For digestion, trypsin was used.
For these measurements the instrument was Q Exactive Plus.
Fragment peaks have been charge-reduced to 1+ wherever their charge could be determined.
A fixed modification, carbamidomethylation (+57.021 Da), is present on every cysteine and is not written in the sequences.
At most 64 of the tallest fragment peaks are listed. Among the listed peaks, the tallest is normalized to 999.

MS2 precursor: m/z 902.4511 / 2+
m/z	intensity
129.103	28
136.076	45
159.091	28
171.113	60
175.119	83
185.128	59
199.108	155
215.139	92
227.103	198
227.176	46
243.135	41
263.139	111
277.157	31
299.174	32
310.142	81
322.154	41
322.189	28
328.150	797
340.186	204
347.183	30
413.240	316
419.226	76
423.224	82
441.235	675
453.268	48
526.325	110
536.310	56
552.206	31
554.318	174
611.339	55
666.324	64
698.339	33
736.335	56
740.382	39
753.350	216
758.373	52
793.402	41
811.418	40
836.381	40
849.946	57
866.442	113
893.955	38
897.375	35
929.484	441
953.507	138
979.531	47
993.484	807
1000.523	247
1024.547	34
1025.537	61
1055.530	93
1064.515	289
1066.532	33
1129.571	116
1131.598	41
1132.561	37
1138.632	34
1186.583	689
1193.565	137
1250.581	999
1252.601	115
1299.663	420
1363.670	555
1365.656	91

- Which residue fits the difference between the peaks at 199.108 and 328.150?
  It works out to 129.042, which fits glutamate (E) (residue mass 129.043).

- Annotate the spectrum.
  175.119 → y1
322.189 → y2
993.484 → y8
1064.515 → y9
1193.565 → y10
1250.581 → y11
1363.670 → y12
199.108 → b2
328.150 → b3
441.235 → b4
554.318 → b5
611.339 → b6
740.382 → b7
811.418 → b8
929.484 → y8-CH4SO
1000.523 → y9-CH4SO
1186.583 → y11-CH4SO
1299.663 → y12-CH4SO
310.142 → b3-H2O
423.224 → b4-H2O
536.310 → b5-H2O
793.402 → b8-H2O
171.113 → a2
413.240 → a4
526.325 → a5
215.139 → int EI-CO
227.103 → int PE
227.176 → int II
243.135 → int EI
340.186 → int PEI
453.268 → int PEII

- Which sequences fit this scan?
  TPEIIGEAPAM[+15.9949]QEVFR, 99%

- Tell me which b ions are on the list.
  b2, b3, b4, b5, b6, b7 and b8.

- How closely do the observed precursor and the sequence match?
  The expected m/z is 902.4509, making the error +0.2 ppm.